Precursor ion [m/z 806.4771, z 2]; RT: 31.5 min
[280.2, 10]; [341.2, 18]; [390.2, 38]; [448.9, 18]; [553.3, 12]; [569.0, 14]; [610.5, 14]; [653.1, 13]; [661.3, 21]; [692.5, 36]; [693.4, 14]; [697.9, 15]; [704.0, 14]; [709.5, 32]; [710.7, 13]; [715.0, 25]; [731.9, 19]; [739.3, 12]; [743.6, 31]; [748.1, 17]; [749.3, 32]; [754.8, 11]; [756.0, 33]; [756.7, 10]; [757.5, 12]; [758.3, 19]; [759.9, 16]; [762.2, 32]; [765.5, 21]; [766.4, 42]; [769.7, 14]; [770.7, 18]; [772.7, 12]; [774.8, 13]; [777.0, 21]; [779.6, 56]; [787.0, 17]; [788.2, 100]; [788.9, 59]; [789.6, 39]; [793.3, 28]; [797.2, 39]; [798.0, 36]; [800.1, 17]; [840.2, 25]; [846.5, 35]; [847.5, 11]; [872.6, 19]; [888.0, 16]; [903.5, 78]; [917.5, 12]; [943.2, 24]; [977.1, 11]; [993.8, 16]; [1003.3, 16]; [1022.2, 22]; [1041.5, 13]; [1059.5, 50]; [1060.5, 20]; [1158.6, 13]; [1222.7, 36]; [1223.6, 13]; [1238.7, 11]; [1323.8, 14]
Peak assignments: 341.2 -> b3; 390.2 -> y4; 553.3 -> b5; 610.5 -> b6; 661.3 -> y7; 692.5 -> b7-NH3; 693.4 -> b7-NH3 iso1; 709.5 -> b7; 766.4 -> b8; 797.2 -> parent-H2O(2+); 846.5 -> y9; 847.5 -> y9 iso1; 903.5 -> y10; 1059.5 -> y12; 1060.5 -> y12 iso1; 1158.6 -> y13; 1222.7 -> b13; 1223.6 -> b13 iso1; 1323.8 -> b14
Peptide call: NILLVGVGGQGTITAAK [secure, 99%]
Elemental formula: C71H126N20O22 | Calculated mass: 1610.9356 Da | Mass error: +2.5 ppm | Bonds covered: 9 of 16 | Residues the ladder does not order: N1-L3, G9-Q10, G11-I13, A15-K17

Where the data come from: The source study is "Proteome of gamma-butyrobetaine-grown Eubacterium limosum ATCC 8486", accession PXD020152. The sample analysed here came from Eubacterium limosum. Experimental condition: strain: ATCC 8486; genome: CP019962.1; material: cells; treatment: gamma-butyrobetaine as growth substrate; dose: 50 mM; medium: defined anaerobic low salt medium. The peptides come from proteins digested with trypsin. The instrument in this experiment was Orbitrap Fusion. MS2 resolution: low (0.5 m/z tolerance).